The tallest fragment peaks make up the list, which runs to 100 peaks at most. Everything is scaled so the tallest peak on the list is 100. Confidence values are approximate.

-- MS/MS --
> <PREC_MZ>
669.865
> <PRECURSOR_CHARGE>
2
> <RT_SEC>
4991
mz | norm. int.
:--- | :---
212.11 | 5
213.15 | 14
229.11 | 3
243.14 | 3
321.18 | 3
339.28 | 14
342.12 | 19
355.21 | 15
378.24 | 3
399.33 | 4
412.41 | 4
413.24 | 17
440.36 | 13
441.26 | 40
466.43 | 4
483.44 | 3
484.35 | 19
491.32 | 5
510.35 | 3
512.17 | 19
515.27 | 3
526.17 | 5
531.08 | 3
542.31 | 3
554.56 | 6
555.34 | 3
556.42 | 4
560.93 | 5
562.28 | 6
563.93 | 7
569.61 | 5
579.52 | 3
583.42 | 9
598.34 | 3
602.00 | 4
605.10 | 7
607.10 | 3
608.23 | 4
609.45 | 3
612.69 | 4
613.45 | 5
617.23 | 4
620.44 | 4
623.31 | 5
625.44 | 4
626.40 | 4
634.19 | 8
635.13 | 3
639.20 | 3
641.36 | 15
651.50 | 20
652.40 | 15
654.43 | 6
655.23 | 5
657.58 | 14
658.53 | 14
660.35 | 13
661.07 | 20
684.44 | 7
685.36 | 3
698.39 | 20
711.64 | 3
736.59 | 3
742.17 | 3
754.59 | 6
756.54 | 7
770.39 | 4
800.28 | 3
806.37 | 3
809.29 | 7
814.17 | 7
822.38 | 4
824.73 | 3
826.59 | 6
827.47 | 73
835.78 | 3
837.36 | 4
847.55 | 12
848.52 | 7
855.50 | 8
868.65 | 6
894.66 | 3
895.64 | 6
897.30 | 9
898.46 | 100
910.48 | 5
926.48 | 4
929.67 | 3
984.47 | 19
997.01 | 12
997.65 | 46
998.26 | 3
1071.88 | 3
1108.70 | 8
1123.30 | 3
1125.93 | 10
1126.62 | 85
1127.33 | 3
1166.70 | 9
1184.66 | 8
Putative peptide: VIEVAEDVESLK[Label:13C(6)15N(2)] (very strong, 99%)
Modifications: a heavy SILAC label on K12 | Chemical formula: C52[13C]6H99N11[15N]2O22 | Theoretical neutral mass: 1337.7170 Da | Intensity explained: 55% | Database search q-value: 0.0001 | Order taken from the database: V1-I2, S10-L11
Annotation: 213.15 b2, 342.12 b3, 355.21 y3, 413.24 a4, 441.26 b4, 484.35 y4 or a5, 512.17 b5, 583.42 y5, 623.31 b6-H2O, 641.36 b6, 661.07 p-H2O++, 698.39 y6, 827.47 y7, 837.36 b8-H2O, 855.50 b8, 898.46 y8, 984.47 b9, 997.65 y9, 1126.62 y10, 1184.66 b11

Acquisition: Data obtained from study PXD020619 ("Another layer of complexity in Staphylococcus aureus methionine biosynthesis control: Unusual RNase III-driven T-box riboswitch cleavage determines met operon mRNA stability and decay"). Sample: Staphylococcus aureus subsp. aureus str. Newman. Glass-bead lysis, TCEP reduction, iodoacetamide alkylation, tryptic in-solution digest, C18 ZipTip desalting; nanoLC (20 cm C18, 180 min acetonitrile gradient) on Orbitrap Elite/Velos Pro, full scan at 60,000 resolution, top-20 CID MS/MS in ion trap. Proteins were proteolysed with trypsin. The experiment used CID for fragmentation. Fragment tolerance: 0.5 m/z.